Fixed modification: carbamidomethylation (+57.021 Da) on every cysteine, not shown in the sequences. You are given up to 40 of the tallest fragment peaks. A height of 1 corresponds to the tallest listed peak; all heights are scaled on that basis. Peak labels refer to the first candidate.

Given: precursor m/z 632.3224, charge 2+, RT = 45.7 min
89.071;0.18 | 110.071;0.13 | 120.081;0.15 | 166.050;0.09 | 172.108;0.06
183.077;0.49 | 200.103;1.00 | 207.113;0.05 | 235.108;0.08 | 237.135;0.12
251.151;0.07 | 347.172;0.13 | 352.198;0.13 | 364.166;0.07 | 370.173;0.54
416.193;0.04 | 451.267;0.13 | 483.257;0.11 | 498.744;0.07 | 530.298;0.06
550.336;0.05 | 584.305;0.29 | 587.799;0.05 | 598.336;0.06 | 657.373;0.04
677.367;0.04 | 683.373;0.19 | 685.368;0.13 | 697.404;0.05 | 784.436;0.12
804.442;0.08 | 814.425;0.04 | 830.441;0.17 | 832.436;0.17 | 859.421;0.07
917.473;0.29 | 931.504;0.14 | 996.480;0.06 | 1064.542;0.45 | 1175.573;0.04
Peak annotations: Imm-H = 110.071 | Imm-F = 120.081 | a2 = 172.108 | b2-NH3 = 183.077 | b2 = 200.103 | FS-CO internal = 207.113 | FS internal = 235.108 | HV internal = 237.135 | LH internal = 251.151 | b3 = 347.172 | TLH internal = 352.198 | y3 = 370.173 | b4-H2O = 416.193 | VTLH internal = 451.267 | y4 = 483.257 | y5 = 584.305 | y10-H2O++ = 587.799 | y6 = 683.373 | y7 = 830.441 | y8 = 917.473 | y9 = 1064.542 | y10-NH3 = 1175.573
Proposed peptide: AQFSFVTLHVD
Probability correct: 0.99
Other possibilities: nothing close
Modifications: none; Formula: C59H86N14O17; Monoisotopic mass: 1262.6295 Da; Observed mass: 1262.630 Da; Stretches of unproven order: A1-Q2, H9-D11

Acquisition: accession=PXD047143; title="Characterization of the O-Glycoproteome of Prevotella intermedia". Organism of origin: Prevotella intermedia ATCC 25611 = DSM 20706. Conditions of this sample: strain: ATCC 25611. Peptides were produced with trypsin as the protease. Analysis was carried out on Orbitrap Fusion Lumos.